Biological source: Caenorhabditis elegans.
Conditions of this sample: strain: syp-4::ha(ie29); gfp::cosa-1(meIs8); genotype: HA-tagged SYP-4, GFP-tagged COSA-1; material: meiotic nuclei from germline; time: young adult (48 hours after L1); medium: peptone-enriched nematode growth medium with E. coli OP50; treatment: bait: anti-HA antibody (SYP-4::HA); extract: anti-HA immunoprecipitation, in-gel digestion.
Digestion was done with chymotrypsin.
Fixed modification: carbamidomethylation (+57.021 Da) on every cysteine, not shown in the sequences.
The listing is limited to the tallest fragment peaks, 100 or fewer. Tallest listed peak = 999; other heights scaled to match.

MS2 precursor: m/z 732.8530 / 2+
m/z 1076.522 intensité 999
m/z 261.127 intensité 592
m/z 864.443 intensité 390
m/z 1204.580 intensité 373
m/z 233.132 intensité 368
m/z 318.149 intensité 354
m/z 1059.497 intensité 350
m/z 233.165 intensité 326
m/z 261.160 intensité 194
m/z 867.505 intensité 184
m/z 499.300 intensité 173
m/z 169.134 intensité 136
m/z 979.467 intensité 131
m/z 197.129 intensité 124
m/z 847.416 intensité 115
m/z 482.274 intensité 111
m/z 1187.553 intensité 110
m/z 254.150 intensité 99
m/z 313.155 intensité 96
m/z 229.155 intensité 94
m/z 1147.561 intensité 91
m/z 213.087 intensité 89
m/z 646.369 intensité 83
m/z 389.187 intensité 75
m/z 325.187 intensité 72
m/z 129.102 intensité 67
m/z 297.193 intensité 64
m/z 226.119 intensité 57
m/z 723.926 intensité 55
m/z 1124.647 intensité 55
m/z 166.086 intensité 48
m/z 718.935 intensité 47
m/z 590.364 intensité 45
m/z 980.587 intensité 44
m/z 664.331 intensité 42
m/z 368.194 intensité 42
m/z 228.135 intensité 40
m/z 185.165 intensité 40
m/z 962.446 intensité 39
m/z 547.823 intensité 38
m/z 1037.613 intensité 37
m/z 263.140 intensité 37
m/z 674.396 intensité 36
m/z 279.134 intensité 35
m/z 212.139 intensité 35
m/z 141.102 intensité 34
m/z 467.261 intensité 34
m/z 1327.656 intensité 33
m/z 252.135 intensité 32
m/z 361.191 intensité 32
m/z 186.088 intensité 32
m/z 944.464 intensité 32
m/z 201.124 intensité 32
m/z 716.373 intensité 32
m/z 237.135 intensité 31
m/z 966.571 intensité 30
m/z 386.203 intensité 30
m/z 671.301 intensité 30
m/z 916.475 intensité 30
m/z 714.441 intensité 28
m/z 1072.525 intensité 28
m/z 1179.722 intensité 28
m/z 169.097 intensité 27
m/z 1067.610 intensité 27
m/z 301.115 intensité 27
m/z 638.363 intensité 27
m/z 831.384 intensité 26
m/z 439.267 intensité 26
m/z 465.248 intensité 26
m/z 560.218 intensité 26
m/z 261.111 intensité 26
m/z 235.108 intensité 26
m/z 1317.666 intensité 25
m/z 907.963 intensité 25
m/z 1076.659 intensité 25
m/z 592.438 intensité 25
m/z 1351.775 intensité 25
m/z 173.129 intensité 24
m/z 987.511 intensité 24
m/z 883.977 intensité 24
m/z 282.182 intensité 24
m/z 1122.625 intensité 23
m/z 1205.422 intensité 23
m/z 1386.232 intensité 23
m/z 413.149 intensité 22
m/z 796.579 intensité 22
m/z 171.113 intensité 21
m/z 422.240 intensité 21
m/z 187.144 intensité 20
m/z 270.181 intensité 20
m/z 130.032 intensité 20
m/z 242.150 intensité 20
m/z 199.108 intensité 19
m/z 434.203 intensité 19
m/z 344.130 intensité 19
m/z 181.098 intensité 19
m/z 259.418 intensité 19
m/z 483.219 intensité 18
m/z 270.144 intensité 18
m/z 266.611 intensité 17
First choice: M(ox)LGAPDMSFPRLN [99%]
Calculated monoisotopic mass: 1463.6901 Da
Backbone bonds with an ion: 8 of 12
Observed mass: 1463.691 Da
Residues the ladder does not order: M7-S8, P10-N13
Peak assignments: {"int(AP-CO)": 141.102, "int(AP)": 169.097, "int(LG)": 171.113, "b2-CH4SO": 197.129, "int(PD)": 213.087, "int(GAP)": 226.119, "y2-H2O": 228.135, "a2": 233.132, "int(SF)": 235.108, "int(LGA)": 242.150, "b3-CH4SO": 254.150, "b2": 261.127, "b3": 318.149, "b4-CH4SO": 325.187, "int(PDM)": 344.130, "a4": 361.191, "b4": 389.187, "b5-CH4SO": 422.240, "y4-NH3": 482.274, "y4": 499.300, "y5": 646.369, "y6-NH3": 716.373, "y7-NH3": 847.416, "y7": 864.443, "y8-NH3": 962.446, "y8": 979.467, "y9-NH3": 1059.497, "y9": 1076.522, "y10": 1147.561, "y11-NH3": 1187.553, "y11": 1204.580, "y12": 1317.666}